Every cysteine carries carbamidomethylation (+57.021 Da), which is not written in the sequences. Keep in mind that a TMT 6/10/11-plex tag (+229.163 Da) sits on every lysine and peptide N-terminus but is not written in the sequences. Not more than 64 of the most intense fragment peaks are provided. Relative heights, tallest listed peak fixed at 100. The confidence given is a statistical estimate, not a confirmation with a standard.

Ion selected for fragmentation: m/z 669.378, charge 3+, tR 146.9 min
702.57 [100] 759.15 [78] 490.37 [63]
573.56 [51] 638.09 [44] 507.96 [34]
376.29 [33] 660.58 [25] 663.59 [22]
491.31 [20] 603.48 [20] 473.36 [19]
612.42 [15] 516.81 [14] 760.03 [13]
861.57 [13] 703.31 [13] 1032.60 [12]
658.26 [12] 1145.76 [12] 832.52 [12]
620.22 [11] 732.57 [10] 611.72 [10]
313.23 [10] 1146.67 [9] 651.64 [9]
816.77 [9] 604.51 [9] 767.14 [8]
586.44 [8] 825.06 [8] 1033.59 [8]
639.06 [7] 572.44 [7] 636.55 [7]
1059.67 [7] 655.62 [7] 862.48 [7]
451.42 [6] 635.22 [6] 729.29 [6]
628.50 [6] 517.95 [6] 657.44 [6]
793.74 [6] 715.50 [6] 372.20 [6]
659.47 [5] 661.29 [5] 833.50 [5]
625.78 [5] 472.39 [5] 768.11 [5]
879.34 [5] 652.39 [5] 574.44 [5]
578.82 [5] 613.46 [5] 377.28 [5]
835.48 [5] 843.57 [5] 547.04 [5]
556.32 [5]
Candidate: ETCVLSLLEELNK
Match probability: 99%
Mods: only the fixed ones | Protein's organism: Homo sapiens | Observed mass: 2005.112 Da | Residues whose order the peaks leave open: E1-C3, V4-L5, S6-L7
Marked peaks: 376.29 [y1]; 490.37 [y2]; 603.48 [y3]; 732.57 [y4]; 861.57 [y5]; 620.22 [b3]; 832.52 [b5]; 1032.60 [b7]; 516.81 [b7(2+)]; 1145.76 [b8]; 573.56 [b8(2+)]; 638.09 [b9(2+)]; 702.57 [b10(2+)]; 759.15 [b11(2+)]; 472.39 [y2-H2O]; 473.36 [y2-NH3]; 586.44 [y3-NH3]; 715.50 [y4-NH3]; 843.57 [y5-H2O]; 451.42 [b6-H2O(2+)]; 507.96 [b7-H2O(2+)]; 663.59 [parent-H2O(3+)]; 377.28 [y1 isotope]; 491.31 [y2 isotope]; 604.51 [y3 isotope]; 833.50 [b5 isotope]; 862.48 [y5 isotope]; 1033.59 [b7 isotope]; 1146.67 [b8 isotope]

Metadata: Source species: Homo sapiens. The digest was prepared with trypsin. These are CID spectra acquired on Orbitrap Fusion Lumos. MS2 resolution: low (0.5 m/z tolerance).